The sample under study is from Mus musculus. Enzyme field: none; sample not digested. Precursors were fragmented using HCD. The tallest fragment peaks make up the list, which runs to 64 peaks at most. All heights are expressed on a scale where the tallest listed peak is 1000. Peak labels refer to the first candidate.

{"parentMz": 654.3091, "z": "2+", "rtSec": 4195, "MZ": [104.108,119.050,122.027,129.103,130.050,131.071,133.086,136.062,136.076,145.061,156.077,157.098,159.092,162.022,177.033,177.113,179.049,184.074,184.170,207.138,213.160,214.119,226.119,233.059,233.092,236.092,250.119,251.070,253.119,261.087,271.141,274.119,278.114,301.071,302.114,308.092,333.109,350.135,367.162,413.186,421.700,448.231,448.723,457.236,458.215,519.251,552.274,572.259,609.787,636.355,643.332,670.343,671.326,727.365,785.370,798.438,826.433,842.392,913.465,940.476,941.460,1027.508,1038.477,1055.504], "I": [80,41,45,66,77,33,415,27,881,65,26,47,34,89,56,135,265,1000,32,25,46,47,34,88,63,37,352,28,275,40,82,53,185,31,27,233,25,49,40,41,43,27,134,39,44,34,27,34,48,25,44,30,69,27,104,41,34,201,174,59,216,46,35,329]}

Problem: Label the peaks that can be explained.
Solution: 136.076 = immonium Y, 1055.504 = b_9, 253.119 = y_2, 941.460 = b_8, 842.392 = b_7, 913.465 = a_8, 785.370 = b_6, 271.141 = internal VNG, 671.326 = b_5, 274.119 = a_2, 350.135 = y_3-NH3, 609.787 = b_10^2+, 1027.508 = a_9, 458.215 = b_3, 643.332 = a_5, 421.700 = b_7^2+, 413.186 = b_7-NH3^2+, 367.162 = y_3, 1038.477 = b_9-NH3, 572.259 = b_4, 159.092 = immonium W, 519.251 = b_9-H2O^2+, 302.114 = b_2

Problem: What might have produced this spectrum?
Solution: DWRNVNGVNYA [99%]

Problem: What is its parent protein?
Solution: Cathepsin Z (Ctsz, Q9WUU7), residues 69 to 79.